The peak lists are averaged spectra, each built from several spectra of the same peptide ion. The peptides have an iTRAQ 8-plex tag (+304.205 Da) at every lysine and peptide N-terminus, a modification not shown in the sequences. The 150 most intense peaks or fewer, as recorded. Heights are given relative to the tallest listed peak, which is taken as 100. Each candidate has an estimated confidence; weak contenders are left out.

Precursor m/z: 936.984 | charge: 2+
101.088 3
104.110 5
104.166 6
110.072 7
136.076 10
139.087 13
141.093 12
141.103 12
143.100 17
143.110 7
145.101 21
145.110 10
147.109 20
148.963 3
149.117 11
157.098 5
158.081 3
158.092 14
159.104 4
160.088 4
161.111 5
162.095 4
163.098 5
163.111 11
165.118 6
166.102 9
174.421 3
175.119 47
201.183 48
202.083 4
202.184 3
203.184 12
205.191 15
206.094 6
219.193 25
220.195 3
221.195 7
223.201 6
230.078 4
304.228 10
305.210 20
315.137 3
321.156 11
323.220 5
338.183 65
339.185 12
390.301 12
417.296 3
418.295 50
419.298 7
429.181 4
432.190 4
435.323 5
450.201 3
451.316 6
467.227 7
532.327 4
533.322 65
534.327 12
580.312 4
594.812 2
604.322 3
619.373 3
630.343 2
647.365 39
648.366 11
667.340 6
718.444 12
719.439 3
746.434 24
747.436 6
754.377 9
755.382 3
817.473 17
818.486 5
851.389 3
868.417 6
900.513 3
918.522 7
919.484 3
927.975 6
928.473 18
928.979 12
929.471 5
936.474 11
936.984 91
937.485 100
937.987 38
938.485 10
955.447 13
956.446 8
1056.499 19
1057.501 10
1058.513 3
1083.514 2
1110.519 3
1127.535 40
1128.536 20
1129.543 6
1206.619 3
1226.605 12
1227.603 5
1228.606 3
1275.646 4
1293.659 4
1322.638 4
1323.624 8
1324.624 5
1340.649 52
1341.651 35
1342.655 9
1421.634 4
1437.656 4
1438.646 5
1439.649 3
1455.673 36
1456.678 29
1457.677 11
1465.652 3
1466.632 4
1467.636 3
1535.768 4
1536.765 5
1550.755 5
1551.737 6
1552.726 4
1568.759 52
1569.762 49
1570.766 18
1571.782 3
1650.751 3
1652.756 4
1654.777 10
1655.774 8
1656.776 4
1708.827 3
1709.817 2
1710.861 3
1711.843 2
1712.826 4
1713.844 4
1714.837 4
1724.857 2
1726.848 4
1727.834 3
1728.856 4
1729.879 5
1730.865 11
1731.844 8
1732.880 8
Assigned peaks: 175.119 (y1 +R), 338.183 (y2 +Y), 467.227 (y3 +E), 580.312 (y4 +I), 667.340 (y5 +S), 754.377 (y6 +S), 868.417 (y7 +N), 955.447 (y8 +S), 1056.499 (y9 +T), 1127.535 (y10 +A), 1226.605 (y11 +V), 1340.649 (y12 +N), 1455.673 (y13 +D), 418.295 (b1 +L), 533.322 (b2 +D), 647.365 (b3 +N), 746.434 (b4 +V), 817.473 (b5 +A), 918.522 (b6 +T), 1206.619 (b9 +SNS), 1293.659 (b10 +S), 1535.768 (b12 +IE), 158.092 (y1-NH3), 321.156 (y2-NH3), 450.201 (y3-NH3), 851.389 (y7-NH3), 1110.519 (y10-NH3), 1322.638 (y12-H2O), 1323.624 (y12-NH3), 1437.656 (y13-H2O), 1438.646 (y13-NH3), 630.343 (b3-NH3), 900.513 (b6-H2O), 1275.646 (b10-H2O), 390.301 (a1), 619.373 (a3), 718.444 (a4), 927.975 (prec-H2O++), 928.473 (prec-NH3++), 936.984 (prec++), 202.083 (internal SN), 230.078 (internal DN), 136.076 (imm Y), 305.210 (cleaved tag), 339.185 (y2 M+1), 419.298 (b1 M+1), 534.327 (b2 M+1), 648.366 (b3 M+1), 719.439 (a4 M+1), 747.436 (b4 M+1), 755.382 (y6 M+1), 818.486 (b5 M+1), 928.979 (prec-NH3++ M+1), 929.471 (prec-NH3++ M+2), 937.485 (prec++ M+1), 937.987 (prec++ M+2), 938.485 (prec++ M+3), 956.446 (y8 M+1), 1057.501 (y9 M+1), 1058.513 (y9 M+2), 1128.536 (y10 M+1), 1129.543 (y10 M+2), 1227.603 (y11 M+1), 1228.606 (y11 M+2), 1324.624 (y12-NH3 M+1), 1341.651 (y12 M+1), 1342.655 (y12 M+2), 1439.649 (y13-NH3 M+1), 1456.678 (y13 M+1), 1457.677 (y13 M+2), 1536.765 (b12 M+1)
Leading candidate: LDNVATSNSSIEYR [confident]
Explained intensity: 64%
Protein: LPS-assembly protein LptD (lptD, P31554)
Residues: 632-645
Protein's organism: Escherichia coli
Stretches of unproven order: none

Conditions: Sample origin: Escherichia coli. The method of fragmentation was HCD.